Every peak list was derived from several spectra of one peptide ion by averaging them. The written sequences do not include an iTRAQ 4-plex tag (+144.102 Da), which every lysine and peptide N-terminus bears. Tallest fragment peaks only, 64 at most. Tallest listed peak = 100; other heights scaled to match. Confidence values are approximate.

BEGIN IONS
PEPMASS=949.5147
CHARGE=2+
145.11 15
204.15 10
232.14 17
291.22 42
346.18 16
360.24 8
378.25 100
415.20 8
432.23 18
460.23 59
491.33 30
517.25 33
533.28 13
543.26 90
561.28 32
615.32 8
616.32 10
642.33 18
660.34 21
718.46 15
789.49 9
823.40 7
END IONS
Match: SNNTVYNATAGGIISK (0.99)
Modifications: only the fixed ones
Chemical formula: C76[13C]6H136N22[15N]2O27
Cleavages seen: 11 of 15
From protein: Cytochrome f (petA, P56771)
Residues: 201-216
Protein's organism: Arabidopsis thaliana
Interpreted peaks: y1+ at 291.22, y2+ at 378.25, y3+ at 491.33, y6+ at 718.46, y7+ at 789.49, b1+ at 232.14, b2+ at 346.18, b3+ at 460.23, b4+ at 561.28, b5+ at 660.34, b6+ at 823.40, y2-H2O+ at 360.24, b4-H2O+ at 543.26, b5-H2O+ at 642.33, a1+ at 204.15, a3+ at 432.23, a4+ at 533.28, tag ion at 145.11

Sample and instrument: organism=Arabidopsis thaliana. How were the ions fragmented? By HCD.